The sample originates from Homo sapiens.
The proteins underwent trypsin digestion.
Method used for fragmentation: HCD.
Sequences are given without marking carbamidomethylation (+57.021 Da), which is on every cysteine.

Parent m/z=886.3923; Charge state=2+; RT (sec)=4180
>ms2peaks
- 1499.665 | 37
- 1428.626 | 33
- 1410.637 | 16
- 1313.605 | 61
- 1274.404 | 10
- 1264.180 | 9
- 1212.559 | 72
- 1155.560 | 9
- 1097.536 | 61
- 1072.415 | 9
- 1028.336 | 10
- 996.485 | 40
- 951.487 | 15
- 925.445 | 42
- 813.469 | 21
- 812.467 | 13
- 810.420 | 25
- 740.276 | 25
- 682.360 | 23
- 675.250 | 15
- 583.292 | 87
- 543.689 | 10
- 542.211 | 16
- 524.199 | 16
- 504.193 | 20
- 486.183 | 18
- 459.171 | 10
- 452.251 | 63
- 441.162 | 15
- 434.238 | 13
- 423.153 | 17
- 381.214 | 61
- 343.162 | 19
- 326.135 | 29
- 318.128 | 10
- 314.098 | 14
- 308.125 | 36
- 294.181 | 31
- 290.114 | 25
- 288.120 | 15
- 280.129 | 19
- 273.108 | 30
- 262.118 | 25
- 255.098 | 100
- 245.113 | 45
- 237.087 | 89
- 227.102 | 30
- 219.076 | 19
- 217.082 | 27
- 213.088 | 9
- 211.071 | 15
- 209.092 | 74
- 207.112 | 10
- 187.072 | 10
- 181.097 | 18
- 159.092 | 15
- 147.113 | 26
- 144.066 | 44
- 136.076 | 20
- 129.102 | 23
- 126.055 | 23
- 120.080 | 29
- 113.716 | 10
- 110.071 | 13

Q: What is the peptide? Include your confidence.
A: [+42.0106]-ETADTDTADQVMASFK - near certain, 99%

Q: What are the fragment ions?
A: 147.113 is y1 | 294.181 is y2 | 381.214 is y3 | 452.251 is y4 | 583.292 is y5 | 682.360 is y6 | 810.420 is y7 | 925.445 is y8 | 996.485 is y9 | 1097.536 is y10 | 1212.559 is y11 | 1313.605 is y12 | 1428.626 is y13 | 1499.665 is y14 | 273.108 is b2 | 459.171 is b4 | 675.250 is b6 | 129.102 is y1-H2O | 434.238 is y4-H2O | 255.098 is b2-H2O | 326.135 is b3-H2O | 441.162 is b4-H2O | 542.211 is b5-H2O | 1072.415 is b10-H2O | 144.066 is a1 | 245.113 is a2 | 187.072 is AD internal | 217.082 is DT internal | 288.120 is TAD internal | 318.128 is TDT internal | 343.162 is DQV internal | 120.080 is imm. F

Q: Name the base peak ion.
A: The identity of the m/z 255.098 peak is b2-H2O: the first 2 residues (ET), charge 1+ after loss of water.

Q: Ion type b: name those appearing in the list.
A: b2, b4 and b6.

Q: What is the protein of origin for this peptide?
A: Alpha-actinin-1 (ACTN1, P12814), residues 819 to 834.